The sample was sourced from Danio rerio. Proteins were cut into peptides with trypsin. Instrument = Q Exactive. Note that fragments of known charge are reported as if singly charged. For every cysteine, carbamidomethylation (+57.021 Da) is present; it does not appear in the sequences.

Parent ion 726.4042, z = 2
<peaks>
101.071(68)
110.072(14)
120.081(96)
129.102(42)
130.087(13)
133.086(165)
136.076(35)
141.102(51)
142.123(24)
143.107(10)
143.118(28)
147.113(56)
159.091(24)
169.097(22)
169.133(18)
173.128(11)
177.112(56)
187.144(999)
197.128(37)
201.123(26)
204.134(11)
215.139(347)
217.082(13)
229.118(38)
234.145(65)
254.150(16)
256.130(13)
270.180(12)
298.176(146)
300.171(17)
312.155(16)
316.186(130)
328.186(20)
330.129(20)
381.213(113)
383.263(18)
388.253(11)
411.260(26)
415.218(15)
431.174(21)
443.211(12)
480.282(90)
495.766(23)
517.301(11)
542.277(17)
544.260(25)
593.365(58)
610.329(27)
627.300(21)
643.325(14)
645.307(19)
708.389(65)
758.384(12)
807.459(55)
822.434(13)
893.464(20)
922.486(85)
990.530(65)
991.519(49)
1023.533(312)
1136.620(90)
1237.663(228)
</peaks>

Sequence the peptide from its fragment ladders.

A neutral mass of 1450.794 Da follows from the precursor at m/z 726.4042 with charge 2+.

y series | from C-terminus | start H2O + H+ (19.018):
y1 147.113: +128.095 = K
y2 234.145: +87.032 = S
y3 381.213: +147.068 = F
y4 480.282: +99.069 = V
y5 593.365: +113.083 = L/I
y6 708.389: +115.024 = D
y7 807.459: +99.070 = V
y8 922.486: +115.027 = D
y9 1023.533: +101.047 = T
y10 1136.620: +113.087 = L/I
y11 1237.663: +101.043 = T
Beyond the last y ion, up to the whole peptide (MH+): 214.14 = a gap (could be L/I + T, in either order)

b ladder, starting at 1.007 for a proton, read from the N-terminus:
b2 215.139: +214.132 = a gap (could be L/I + T, in either order)
b3 316.186: +101.047 = T

Reading, N- to C-terminus: (214.132 Da)TLTDVDLVFSK (unresolved stretches are given as masses). Mass does not tell L from I, so L stands for either.

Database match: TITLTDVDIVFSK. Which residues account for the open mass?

The gap of 214.132 is TI, calculated 214.132.
The whole peptide comes to 1450.792 Da, against 1450.794 measured.

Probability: 99%
Fragment assignments:
mz,ion
120.08,imm F
129.10,y(1)-H2O
130.09,y(1)-NH3
147.11,y(1)
187.14,a(2)
197.13,b(2)-H2O
201.12,int DI-CO
215.14,b(2)
217.08,int TD
229.12,int DI
234.15,y(2)
298.18,b(3)-H2O
316.19,b(3)
328.19,int VDI
330.13,int DVD
381.21,y(3)
411.26,b(4)-H2O
431.17,int TDVD
443.21,int DVDI
480.28,y(4)
593.37,y(5)
610.33,y(11)-H2O^2+
708.39,y(6)
807.46,y(7)
922.49,y(8)
1023.53,y(9)
1136.62,y(10)
1237.66,y(11)